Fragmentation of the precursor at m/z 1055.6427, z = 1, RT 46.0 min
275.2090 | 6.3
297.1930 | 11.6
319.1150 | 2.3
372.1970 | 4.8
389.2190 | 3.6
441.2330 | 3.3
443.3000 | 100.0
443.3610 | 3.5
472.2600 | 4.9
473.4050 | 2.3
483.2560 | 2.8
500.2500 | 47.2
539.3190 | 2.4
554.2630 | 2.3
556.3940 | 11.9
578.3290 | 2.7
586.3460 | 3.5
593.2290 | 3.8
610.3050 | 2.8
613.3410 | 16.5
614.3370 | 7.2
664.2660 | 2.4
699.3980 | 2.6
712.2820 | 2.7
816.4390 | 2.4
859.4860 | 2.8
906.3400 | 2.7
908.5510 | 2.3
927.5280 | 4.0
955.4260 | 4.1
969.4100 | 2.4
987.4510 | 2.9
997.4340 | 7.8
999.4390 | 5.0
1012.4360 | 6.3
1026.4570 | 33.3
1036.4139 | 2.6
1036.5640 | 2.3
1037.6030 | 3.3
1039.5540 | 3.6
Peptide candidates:
  (pyro)-QLFQLPAKK (95%)
Elemental formula: C51H82N12O12
Theoretical neutral mass: 1054.6175 Da
Precursor error: +17.0 ppm
Share of listed intensity explained: 64%
Source protein: Mortality factor 4-like protein 2 (MORF4L2, Q15014)
Residues: 145-153
Precursor neutral mass: 1054.635 Da
Order not shown by the fragments: Q1-F3, P6-A7
Labelled peaks: {"y2": 275.21, "int PAK": 297.19, "b3": 372.20, "int LFQ": 389.22, "y4": 443.30, "a4": 472.26, "b4": 500.25, "y5": 556.39, "b5": 613.34, "b5 M+1": 614.34, "p-18": 1037.60}

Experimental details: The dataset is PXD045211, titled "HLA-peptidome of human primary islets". Taxon: Homo sapiens. Recorded for this sample: material: pancreatic islets; clinical group: non-diabetic donor; treatment: none (untreated); extract: HLA class I-bound peptides (W6/32 immunoprecipitation). No protease digestion was performed before the peptides were measured. Note that the instrument was timsTOF SCP.